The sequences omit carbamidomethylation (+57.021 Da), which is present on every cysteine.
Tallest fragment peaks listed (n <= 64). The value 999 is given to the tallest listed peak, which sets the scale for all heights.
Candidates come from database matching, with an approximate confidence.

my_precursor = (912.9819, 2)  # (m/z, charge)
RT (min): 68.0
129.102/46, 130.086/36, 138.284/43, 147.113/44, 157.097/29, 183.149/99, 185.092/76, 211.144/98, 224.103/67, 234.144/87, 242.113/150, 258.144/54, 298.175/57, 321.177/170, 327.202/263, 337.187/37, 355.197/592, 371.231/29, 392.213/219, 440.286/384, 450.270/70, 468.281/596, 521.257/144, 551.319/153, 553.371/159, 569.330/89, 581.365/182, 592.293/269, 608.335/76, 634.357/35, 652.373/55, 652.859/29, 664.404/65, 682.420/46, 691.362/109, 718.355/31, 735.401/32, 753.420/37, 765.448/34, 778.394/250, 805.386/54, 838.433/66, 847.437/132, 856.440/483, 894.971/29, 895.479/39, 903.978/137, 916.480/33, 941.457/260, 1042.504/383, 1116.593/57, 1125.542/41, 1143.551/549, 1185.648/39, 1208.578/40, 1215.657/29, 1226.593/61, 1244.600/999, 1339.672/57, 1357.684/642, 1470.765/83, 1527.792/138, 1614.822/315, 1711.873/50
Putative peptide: IPSGLLTTTYSVAEASSK [firm, 99%]
Matched intensity: 91%; Cleavages seen: 17 of 17; Protein: Outer membrane protein (PBR_0606, D8DZK0); Taxon: Segatella baroniae; Residues whose order the peaks leave open: none
Fragment ions:
ion	m/z
y12	1244.600
y13	1357.684
b5	468.281
b4	355.197
y11	1143.551
y17²⁺	856.440
a5	440.286
y10	1042.504
y16	1614.822
y6	592.293
a4	327.202
y9	941.457
y8	778.394
y4	392.213
b6	581.365
y3	321.177
a6	553.371
int. PSG	242.113
y5	521.257
y15	1527.792
precursor-H2O²⁺	903.978
y17-H2O²⁺	847.437
y7	691.362
a2	183.149
b2	211.144
int. PSGLLT	569.330
y2	234.144
y14	1470.765
int. PS	185.092
b5-H2O	450.270
int. PSG-H2O	224.103
b7-H2O	664.404
y12-H2O	1226.593
b11-H2O	1116.593
b3	298.175
y13-H2O	1339.672
int. SGL	258.144
y17	1711.873
y1-H2O	129.102
y1	147.113
y11-H2O	1125.542
b4-H2O	337.187
y1-NH3	130.086
b8-H2O	765.448
int. SGLL	371.231
int. PS-CO	157.097
b12-H2O	1215.657

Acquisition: Origin (species): Segatella baroniae B14. Sample details: strain: B14; material: cells; medium: M2-B. The sample was digested using trypsin. Acquired on Q Exactive HF with HCD.